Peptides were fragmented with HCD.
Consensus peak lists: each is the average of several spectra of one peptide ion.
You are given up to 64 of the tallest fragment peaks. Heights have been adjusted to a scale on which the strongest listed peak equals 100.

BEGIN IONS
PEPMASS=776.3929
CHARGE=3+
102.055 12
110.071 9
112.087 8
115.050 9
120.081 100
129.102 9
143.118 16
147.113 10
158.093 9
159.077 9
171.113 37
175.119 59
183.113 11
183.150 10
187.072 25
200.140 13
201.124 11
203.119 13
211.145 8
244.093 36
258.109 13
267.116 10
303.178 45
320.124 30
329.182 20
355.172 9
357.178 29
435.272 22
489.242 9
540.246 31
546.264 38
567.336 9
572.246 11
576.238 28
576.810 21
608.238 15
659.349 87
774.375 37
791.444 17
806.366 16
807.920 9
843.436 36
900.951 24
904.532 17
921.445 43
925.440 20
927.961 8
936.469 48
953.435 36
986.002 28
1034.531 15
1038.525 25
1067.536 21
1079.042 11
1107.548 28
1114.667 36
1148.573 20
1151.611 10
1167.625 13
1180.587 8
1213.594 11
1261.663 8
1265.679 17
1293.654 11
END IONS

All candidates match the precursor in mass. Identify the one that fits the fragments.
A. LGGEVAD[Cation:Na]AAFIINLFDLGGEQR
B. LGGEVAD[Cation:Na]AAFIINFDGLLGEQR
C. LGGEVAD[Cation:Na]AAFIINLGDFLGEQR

Candidate A: LGGEVAD[Cation:Na]AAFIINLFDLGGEQR.

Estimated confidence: 0.99
Annotation:
  175.119 y1
  303.178 y2
  489.242 y4
  546.264 y5
  659.349 y6
  774.375 y7
  921.445 y8
  1034.531 y9
  1148.573 y10
  1261.663 y11
  900.951 y16++
  936.469 y17++
  986.002 y18++
  1079.042 y20++
  1107.548 y21++
  171.113 b2
  357.178 b4
  806.366 b9
  953.435 b10
  1293.654 b13
  158.093 y1-NH3
  927.961 y17-NH3++
  143.118 a2
  200.140 a3
  329.182 a4
  925.440 a10
  115.050 GG internal
  159.077 GE-CO internal
  187.072 GE internal
  244.093 GGE internal
  258.109 EQ internal
  102.055 imm(E)
  112.087 imm(R-NH3)
  120.081 imm(F)